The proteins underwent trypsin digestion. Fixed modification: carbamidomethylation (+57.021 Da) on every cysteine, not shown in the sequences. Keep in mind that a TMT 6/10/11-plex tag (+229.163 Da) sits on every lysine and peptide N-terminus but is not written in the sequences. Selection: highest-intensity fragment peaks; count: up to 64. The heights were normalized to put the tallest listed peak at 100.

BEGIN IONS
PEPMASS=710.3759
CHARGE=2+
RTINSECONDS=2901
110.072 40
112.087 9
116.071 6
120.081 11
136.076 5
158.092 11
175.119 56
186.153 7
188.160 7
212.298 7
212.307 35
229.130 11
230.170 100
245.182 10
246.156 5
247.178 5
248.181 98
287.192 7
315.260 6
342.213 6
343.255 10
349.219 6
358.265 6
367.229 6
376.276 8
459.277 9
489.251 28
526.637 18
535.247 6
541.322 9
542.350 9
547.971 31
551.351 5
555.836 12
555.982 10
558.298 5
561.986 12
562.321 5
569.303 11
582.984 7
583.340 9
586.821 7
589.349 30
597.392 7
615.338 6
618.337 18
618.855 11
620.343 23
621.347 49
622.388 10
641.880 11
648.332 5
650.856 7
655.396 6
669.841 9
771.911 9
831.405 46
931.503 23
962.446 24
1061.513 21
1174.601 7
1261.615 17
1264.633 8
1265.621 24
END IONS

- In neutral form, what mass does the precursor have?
  In daltons, 1418.737, from (m/z − 1.00728) × 2.

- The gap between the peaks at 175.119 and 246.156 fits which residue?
  The spacing of 71.037 matches alanine (A), whose residue mass is 71.037.

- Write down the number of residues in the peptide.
  It has 12 residues.

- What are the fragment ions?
  112.087: Imm-R-NH3; 158.092: y1-NH3; 175.119: y1; 229.130: y2-NH3; 230.170: cleaved tag; 246.156: y2; 287.192: b1; 342.213: y3-NH3; 489.251: b3; 589.349: y5; 831.405: b7; 931.503: y9; 962.446: b8; 1061.513: b9; 1174.601: b10

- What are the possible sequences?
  {"GSDLGGDMVIAR": "99%"}

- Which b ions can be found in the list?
  b1, b3, b7, b8, b9 and b10.

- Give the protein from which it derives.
  Glutamate--tRNA ligase (gltX, Q8L1E5), residues 169 to 180.